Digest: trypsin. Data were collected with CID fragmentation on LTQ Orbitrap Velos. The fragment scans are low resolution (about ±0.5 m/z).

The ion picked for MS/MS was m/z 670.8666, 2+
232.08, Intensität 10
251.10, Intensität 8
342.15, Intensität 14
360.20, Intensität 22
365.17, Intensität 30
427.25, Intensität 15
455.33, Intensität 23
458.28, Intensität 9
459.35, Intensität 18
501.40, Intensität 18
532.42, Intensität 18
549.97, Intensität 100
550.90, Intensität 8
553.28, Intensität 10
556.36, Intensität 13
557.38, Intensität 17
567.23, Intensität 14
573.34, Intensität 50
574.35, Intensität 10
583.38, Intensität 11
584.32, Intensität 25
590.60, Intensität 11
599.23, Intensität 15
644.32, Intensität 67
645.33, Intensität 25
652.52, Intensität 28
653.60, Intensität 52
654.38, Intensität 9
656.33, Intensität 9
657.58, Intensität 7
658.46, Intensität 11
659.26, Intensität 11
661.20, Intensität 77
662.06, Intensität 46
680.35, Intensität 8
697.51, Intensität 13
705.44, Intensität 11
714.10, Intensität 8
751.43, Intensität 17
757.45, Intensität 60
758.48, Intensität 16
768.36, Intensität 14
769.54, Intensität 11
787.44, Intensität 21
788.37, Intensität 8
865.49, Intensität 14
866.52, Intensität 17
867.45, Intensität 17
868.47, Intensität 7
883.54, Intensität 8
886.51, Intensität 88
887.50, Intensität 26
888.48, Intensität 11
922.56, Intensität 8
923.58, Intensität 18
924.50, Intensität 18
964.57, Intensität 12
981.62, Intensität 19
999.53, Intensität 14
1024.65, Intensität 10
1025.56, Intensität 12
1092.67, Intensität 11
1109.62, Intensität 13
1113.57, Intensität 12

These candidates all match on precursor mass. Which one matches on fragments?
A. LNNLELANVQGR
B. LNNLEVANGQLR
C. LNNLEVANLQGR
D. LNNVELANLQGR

Choice A, LNNLELANVQGR. Counting the matched b and y ions gives 17 for A, 10 for B, 14 for C and 10 for D.

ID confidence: 99%
Ions assigned:
  232.08 y2
  360.20 y3
  459.35 y4
  573.34 y5
  644.32 y6
  757.45 y7
  886.51 y8
  999.53 y9
  1113.57 y10
  557.38 y10 2+
  342.15 b3
  455.33 b4
  584.32 b5
  697.51 b6
  768.36 b7
  1109.62 b10
  567.23 b5-NH3
  680.35 b6-NH3
  751.43 b7-NH3
  865.49 b8-NH3
  964.57 b9-NH3
  1092.67 b10-NH3
  427.25 a4
  556.36 a5
  981.62 b9 or y9-H2O
  574.35 y5 13C
  645.33 y6 13C
  758.48 y7 13C
  887.50 y8 13C